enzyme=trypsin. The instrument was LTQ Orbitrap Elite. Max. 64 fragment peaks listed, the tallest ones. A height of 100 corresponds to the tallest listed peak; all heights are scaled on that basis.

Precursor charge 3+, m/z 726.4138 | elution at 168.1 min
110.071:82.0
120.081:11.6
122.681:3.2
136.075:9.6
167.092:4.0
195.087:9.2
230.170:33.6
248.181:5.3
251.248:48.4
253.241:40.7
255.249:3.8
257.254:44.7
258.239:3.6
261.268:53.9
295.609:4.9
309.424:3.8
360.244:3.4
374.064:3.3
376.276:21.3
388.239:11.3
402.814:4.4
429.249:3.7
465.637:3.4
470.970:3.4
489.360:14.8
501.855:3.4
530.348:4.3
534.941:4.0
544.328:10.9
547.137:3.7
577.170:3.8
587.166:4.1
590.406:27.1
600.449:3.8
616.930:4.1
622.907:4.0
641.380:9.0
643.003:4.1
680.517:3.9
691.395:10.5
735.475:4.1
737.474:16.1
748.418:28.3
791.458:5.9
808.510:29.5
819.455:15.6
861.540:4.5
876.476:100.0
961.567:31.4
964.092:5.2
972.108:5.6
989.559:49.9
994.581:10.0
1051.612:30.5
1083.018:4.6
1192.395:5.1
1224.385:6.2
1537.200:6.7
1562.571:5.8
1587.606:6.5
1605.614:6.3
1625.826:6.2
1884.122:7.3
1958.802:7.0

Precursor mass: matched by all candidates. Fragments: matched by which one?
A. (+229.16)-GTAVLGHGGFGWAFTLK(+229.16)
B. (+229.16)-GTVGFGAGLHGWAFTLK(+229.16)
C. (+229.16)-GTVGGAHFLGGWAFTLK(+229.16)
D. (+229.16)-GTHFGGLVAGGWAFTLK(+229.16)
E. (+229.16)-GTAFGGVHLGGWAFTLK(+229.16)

Option B. Matched b and y ion counts: 8 for A, 13 for B, 9 for C, 8 for D and 9 for E.

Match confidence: confident, 99%
Peak annotations: y(1) at 376.276 | y(2) at 489.360 | y(3) at 590.406 | y(4) at 737.474 | y(5) at 808.510 | y(7) at 1051.612 | b(2) at 388.239 | b(4) at 544.328 | b(5) at 691.395 | b(6) at 748.418 | b(7) at 819.455 | b(8) at 876.476 | b(9) at 989.559 | a(2) at 360.244 | a(7) at 791.458 | a(9) at 961.567 | HG-CO internal at 167.092 | HG internal at 195.087 | imm. H at 110.071 | imm. F at 120.081 | whole tag at 230.170